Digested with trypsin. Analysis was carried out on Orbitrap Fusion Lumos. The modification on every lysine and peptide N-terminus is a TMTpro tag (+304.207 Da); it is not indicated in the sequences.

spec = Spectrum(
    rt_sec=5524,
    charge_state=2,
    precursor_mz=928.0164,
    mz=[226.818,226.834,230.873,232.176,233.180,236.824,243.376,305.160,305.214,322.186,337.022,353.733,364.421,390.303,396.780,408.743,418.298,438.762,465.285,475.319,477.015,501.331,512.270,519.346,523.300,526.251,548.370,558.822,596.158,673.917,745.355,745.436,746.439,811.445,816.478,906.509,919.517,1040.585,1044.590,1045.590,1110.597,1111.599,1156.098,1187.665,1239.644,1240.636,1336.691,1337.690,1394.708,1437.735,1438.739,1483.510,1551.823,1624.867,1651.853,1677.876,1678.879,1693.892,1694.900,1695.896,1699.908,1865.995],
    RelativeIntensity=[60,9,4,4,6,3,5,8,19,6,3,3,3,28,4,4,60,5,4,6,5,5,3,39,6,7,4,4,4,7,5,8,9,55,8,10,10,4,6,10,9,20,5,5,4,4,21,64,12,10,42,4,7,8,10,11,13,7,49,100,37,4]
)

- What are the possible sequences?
  ITPEALDAAVTFFR, 0.99

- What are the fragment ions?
  y(2)-NH3 at 305.160, whole tag at 305.214, y(2) at 322.186, a(1) at 390.303, b(1) at 418.298, b(2)-H2O at 501.331, b(2) at 519.346, int. PEALD at 526.251, b(4) at 745.436, y(7) at 811.445, b(5) at 816.478, b(7) at 1044.590, y(10) at 1110.597, y(11) at 1239.644, y(12) at 1336.691, y(13) at 1437.735

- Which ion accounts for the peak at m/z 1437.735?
  m/z 1437.735 = y(13); the last 13 residues (TPEALDAAVTFFR), charge 1+.

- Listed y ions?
  y2, y7, y10, y11, y12 and y13.

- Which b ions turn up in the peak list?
  b1, b2, b4, b5 and b7.